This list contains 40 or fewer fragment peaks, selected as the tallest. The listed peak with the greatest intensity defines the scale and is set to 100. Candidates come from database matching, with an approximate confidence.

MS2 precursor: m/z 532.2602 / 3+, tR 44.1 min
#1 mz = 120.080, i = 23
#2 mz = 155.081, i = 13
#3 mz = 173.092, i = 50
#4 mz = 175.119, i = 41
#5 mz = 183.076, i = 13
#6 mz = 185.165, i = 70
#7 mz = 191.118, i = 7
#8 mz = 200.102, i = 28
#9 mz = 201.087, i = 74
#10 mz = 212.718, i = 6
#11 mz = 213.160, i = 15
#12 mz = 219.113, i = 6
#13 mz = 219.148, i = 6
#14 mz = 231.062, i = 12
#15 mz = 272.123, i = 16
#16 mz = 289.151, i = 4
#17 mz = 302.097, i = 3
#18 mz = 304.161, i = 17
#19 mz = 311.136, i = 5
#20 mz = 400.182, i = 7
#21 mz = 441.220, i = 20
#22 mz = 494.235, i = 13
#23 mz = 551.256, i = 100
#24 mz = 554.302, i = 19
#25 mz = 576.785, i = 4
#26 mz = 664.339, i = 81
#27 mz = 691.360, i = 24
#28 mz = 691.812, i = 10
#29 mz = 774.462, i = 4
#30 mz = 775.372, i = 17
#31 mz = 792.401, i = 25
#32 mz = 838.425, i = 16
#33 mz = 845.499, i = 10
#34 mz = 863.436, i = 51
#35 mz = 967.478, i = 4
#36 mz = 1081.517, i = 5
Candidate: LVDDANEFHLHER (very strong, 99%)
Mods: none | Elemental formula: C69H103N21O23 | Monoisotopic mass: 1593.7536 Da | Mass error: +3.3 ppm | Bonds covered: 10 of 12 | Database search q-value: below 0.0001 | Measured neutral mass: 1593.759 Da | Order not fixed by the main ion series: L1-V2
Fragment matches: 185.165 a2, 175.119 y1, 691.360 y5, 120.080 Imm-F, 441.220 y3, 554.302 y4, 304.161 y2, 838.425 y6, 213.160 b2, 691.812 y11^2, 1081.517 y8, 576.785 y9^2, 967.478 y7, 302.097 int DDA
Apparently also in the isolation window: AEAQLGGFDR [z=2] - 201.087 b2, 272.123 b3, 400.182 b4, 494.235 y4, 551.256 y5, 664.339 y6, 792.401 y7, 863.436 y8

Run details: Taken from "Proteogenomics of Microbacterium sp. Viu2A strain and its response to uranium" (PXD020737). The origin of the sample is Microbacterium sp. The sample: strain: Viu2A. Proteins were digested with trypsin. The peptides were measured on Q Exactive HF.